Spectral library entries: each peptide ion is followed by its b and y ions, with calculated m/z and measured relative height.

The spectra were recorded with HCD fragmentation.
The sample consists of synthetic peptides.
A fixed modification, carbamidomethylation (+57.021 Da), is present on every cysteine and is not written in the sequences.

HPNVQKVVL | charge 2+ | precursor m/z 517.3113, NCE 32
[132.102,37] (y1+)
[231.170,66] (y2+)
[235.119,69] (b2+)
[402.230,100] (b7++)
[448.230,30] (b4+)
[451.764,71] (b8++)
[576.289,51] (b5+)
[704.384,46] (b6+)

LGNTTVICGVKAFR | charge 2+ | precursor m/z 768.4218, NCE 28
[171.113,5] (b2+)
[175.119,13] (y1+)
[285.156,14] (b3+)
[322.187,8] (y2+)
[386.203,11] (b4+)
[393.224,19] (y3+)
[419.224,1] (y7++)
[475.766,4] (y8++)
[487.251,8] (b5+)
[521.319,19] (y4+)
[525.300,6] (y9++)
[575.824,9] (y10++)
[586.320,12] (b6+)
[620.388,4] (y5+)
[626.348,15] (y11++)
[677.409,30] (y6+)
[683.369,26] (y12++)
[699.404,6] (b7+)
[711.880,23] (y13++)
[837.440,76] (y7+)
[859.434,1] (b8+)
[916.456,2] (b9+)
[950.524,100] (y8+)
[1015.524,2] (b10+)
[1049.592,51] (y9+)
[1150.640,32] (y10+)
[1214.656,3] (b12+)
[1251.688,10] (y11+)
[1361.725,3] (b13+)
[1365.731,2] (y12+)
[1422.752,1] (y13+)

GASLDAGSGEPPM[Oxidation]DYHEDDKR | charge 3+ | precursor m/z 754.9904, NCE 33
[129.066,6] (b2+)
[175.119,10] (y1+)
[216.098,21] (b3+)
[303.214,50] (y2+)
[329.182,2] (b4+)
[418.241,7] (y3+)
[444.209,4] (b5+)
[481.720,1] (y7++)
[515.246,2] (b6+)
[533.268,3] (y4+)
[612.751,2] (y9++)
[661.278,9] (y10++)
[662.310,7] (y5+)
[709.804,100] (y11++)
[774.325,2] (y12++)
[799.369,8] (y6+)
[802.836,5] (y13++)
[846.352,5] (y14++)
[865.852,3] (b17++)
[874.863,12] (y15++)
[910.381,8] (y16++)
[962.433,8] (y7+)
[967.895,8] (y17++)
[1077.460,3] (y8+)
[1224.495,1] (y9+)
[1321.548,5] (y10+)
[1418.600,7] (y11+)